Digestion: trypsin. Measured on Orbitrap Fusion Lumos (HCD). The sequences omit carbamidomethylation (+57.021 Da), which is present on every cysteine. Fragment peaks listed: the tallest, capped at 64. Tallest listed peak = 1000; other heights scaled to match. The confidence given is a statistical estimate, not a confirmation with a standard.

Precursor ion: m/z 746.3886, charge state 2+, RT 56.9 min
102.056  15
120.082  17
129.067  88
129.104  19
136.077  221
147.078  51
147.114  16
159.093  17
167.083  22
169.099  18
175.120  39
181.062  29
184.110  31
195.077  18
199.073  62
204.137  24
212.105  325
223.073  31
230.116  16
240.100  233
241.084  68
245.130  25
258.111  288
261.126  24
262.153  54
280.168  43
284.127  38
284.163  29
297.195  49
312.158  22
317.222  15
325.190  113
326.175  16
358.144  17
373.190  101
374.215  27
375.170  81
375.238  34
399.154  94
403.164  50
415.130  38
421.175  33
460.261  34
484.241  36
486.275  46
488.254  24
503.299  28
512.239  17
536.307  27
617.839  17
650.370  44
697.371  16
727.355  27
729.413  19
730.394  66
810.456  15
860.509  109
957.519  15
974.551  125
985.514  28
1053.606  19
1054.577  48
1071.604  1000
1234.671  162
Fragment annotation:
* 175.12 = y1 +R
* 262.15 = y2 +S
* 375.24 = y3 +I
* 503.30 = y4 +Q
* 650.37 = y5 +F
* 374.22 = y6^2 +P
* 860.51 = y7 +I
* 974.55 = y8 +N
* 1071.60 = y9 +P
* 536.31 = y9^2
* 1234.67 = y10 +Y
* 617.84 = y10^2
* 258.11 = b2 +EQ
* 421.18 = b3 +Y
* 245.13 = y2-17
* 486.28 = y4-17
* 729.41 = y6-18
* 730.39 = y6-17
* 957.52 = y8-17
* 1054.58 = y9-17
* 240.10 = b2-18
* 241.08 = b2-17
* 403.16 = b3-18
* 727.36 = b6-18
* 102.06 = a1
* 230.12 = a2
* 184.11 = internal PN-28
* 212.11 = internal PN
* 261.13 = internal YP
* 325.19 = internal PNI
* 373.19 = internal PFQ
* 375.17 = internal YPN
* 488.25 = internal YPNI
* 697.37 = internal PNIPFQ
* 120.08 = immonium F
* 136.08 = immonium Y
Top hit: EQYPNIPFQISR
Match confidence: 99%
Other candidates: n/a
PTMs: none
Elemental formula: C68H102N18O20
Calculated mass: 1490.7518 Da
Cleavages seen: 10 of 11
Precursor neutral mass: 1490.763 Da